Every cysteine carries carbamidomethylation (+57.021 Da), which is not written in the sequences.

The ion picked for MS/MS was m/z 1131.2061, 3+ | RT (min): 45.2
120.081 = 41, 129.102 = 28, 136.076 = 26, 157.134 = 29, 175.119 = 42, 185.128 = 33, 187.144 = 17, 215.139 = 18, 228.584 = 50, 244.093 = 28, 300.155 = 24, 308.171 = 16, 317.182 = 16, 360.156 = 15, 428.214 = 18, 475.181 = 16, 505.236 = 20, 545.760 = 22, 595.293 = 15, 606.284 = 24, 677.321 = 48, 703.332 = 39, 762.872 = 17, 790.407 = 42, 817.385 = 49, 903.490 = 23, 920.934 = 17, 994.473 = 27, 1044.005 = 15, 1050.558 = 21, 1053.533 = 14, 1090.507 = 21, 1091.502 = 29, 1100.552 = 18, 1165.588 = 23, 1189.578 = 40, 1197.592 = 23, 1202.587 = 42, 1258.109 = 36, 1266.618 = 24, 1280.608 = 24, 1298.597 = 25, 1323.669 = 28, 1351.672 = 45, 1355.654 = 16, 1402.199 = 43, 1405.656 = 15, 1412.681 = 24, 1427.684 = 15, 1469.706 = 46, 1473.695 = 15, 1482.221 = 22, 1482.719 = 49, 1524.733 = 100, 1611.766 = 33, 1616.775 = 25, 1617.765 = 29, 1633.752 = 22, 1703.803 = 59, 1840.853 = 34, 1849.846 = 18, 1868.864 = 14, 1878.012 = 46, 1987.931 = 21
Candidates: {"VAHLGCHSDLVTDLDFSPFDDFLLATGSADR": "firm, 99%"}
Molecular formula: C149H223N39O50S | Calculated mass: 3390.5827 Da | Precursor error: +4.1 ppm | Share of listed intensity explained: 42% | Cleavages seen: 17 of 30 | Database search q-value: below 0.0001 | Protein: Coronin-7 (CORO7, P57737) | Protein positions: 70-100 | Protein's organism: Homo sapiens | Neutral mass: 3390.596 Da | Stretches of unproven order: V1-H3, L4-L10, T12-D13, L14-D15, G27-D30
Peaks accounted for: 1524.733 (y14) | 817.385 (b15++) | 677.321 (y7) | 790.407 (y8) | 175.119 (y1) | 120.081 (Imm-F) | 1189.578 (b11) | 703.332 (b13++) | 1611.766 (y15) | 1280.608 (y12) | 606.284 (y6) | 1165.588 (y11) | 903.490 (y9) | 545.760 (b10++) | 1633.752 (b15) | 1050.558 (y10) | 1090.507 (b10) | 505.236 (y5) | 1849.846 (b17-H2O) | 762.872 (y14++) | 308.171 (b3) | 475.181 (int PFDD) | 1405.656 (b13) | 595.293 (b11++) | 1427.684 (y13) | 360.156 (int PFD)

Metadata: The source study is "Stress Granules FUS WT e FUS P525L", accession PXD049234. Source organism: Homo sapiens. Sample details: material: stress granule immunoprecipitate; genotype: FUS P525L; treatment: anti-GFP pull-down (GFP-G3BP1); stress: sodium arsenite 0.5 mM. The protein sample was treated with trypsin for digestion. Acquisition details: instrument Orbitrap Exploris 480, fragmentation HCD.